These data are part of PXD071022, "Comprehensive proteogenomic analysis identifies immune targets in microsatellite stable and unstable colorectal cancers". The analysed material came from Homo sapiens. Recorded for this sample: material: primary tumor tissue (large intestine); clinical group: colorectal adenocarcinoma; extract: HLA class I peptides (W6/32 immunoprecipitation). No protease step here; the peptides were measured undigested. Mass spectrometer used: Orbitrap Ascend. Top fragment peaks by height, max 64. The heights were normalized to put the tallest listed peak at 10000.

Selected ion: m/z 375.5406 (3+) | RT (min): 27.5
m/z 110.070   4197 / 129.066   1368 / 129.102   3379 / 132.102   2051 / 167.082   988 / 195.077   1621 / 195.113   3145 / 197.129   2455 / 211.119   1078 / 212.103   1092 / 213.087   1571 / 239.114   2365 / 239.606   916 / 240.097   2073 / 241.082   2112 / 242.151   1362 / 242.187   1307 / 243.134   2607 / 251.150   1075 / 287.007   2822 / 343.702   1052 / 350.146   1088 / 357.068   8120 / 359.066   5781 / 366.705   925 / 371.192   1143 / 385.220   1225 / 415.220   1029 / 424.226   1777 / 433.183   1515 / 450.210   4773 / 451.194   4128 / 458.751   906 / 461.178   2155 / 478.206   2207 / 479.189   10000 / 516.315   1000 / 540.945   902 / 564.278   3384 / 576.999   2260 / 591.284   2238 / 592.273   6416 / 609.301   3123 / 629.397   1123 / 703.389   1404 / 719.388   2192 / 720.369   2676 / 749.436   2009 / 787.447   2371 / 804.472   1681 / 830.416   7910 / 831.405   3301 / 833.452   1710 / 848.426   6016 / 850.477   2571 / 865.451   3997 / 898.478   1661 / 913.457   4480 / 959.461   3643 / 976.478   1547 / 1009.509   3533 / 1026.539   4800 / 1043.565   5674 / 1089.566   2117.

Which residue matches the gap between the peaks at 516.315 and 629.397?
The gap amounts to 113.082; the matching residue is leucine or isoleucine (L/I) at residue mass 113.084.

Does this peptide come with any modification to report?
None to report.

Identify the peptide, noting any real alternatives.
QETHLKQQL - almost certain, 99%

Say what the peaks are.
b4-NH3 (479.19), b5-NH3 (592.27), b7-NH3 (848.43), immonium H (110.07), b7 (865.45), b5 (609.30), b6-NH3 (720.37), y2-NH3 (243.13), y7-NH3 (850.48), b5-H2O (591.28), b4-H2O (478.21), b6-H2O (719.39), b2-NH3 (241.08), b2-H2O (240.10), y1 (132.10), y6-NH3 (749.44), b7-H2O²⁺ (424.23), b8-NH3 (976.48), y2-H2O (242.15), internal KQQ (385.22), y3-NH3 (371.19), y5 (629.40), y4 (516.32), b4-H2O²⁺ (239.61)

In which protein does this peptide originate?
Alpha-taxilin (TXLNA, P40222), residues 379 to 387.

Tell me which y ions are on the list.
y1, y4 and y5.

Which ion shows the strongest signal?
m/z 479.189 corresponds to b4-NH3, i.e. the first 4 residues (QETH), charge 1+ after loss of ammonia.